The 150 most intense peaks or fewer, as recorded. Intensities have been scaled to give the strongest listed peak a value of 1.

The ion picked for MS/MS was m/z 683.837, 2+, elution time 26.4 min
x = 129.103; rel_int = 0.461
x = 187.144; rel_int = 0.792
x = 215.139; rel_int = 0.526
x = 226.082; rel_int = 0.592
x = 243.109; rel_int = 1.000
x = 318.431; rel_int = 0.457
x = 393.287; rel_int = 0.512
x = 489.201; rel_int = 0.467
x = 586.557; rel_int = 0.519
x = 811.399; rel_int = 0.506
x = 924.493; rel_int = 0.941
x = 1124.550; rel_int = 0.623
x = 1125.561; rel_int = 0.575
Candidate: NQAELEMALGYK
Conf.: 90%
Runners-up: none in contention
Modifications: none | Elemental formula: C59H95N15O20S | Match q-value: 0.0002 | Protein match: Diaminopimelate decarboxylase (lysA, A0A2A5TG54) | Protein positions: 103-114 | Species: Eubacterium maltosivorans | Precursor neutral mass: 1365.659 Da | Stretches of unproven order: N1-Q2, A3-E4, E6-K12
Peak assignments: {"129.103": "y1-H2O", "226.082": "b2-NH3", "243.109": "b2", "811.399": "y7", "924.493": "y8", "1124.550": "y10", "1125.561": "y10+i"}

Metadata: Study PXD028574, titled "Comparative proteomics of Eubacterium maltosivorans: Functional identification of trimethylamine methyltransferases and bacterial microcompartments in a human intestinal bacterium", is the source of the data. The sample analysed here came from Eubacterium maltosivorans. The sample: material: cells; medium: basal medium with 2.5 g/L peptone and 2.5 g/L yeast extract; time: late exponential phase. Enzyme used for proteolysis: trypsin. Run on Orbitrap Exploris 480, fragmented with HCD.